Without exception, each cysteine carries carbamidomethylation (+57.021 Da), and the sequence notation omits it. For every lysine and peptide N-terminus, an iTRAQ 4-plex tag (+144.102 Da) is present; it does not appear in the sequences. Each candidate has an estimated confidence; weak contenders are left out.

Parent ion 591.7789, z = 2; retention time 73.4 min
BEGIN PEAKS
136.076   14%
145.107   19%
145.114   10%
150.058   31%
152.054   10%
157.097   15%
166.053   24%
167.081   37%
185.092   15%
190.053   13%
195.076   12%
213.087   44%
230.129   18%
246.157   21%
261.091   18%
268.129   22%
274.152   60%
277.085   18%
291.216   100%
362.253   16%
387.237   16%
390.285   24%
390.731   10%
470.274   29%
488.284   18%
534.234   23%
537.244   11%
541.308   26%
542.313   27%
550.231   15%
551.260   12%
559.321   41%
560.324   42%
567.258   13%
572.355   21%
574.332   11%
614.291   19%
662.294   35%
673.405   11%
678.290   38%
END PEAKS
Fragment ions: y(1) 150.058, a(1) 246.157, y(2)-18 261.091, b(1) 274.152, b(3) 550.231, b(4)-64 614.291, b(4) 678.290
Matches:
1. EM(ox)EQLLEM	likely, 65%
2. EMEQLLEM(ox)	long shot, 30%
Same sequence; the site is what is uncertain.
Source protein: Small kinetochore-associated protein (KNSTRN, Q9Y448); Species: Homo sapiens

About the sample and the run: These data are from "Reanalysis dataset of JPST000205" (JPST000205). The origin of the sample is Homo sapiens. Conditions of this sample: strain: HCT116; material: cells; health: colorectal cancer; itraq mix: metastatic clone (116, 117) vs non-metastatic parent clone (114, 115). Protease: trypsin. Measured on LTQ Orbitrap Velos.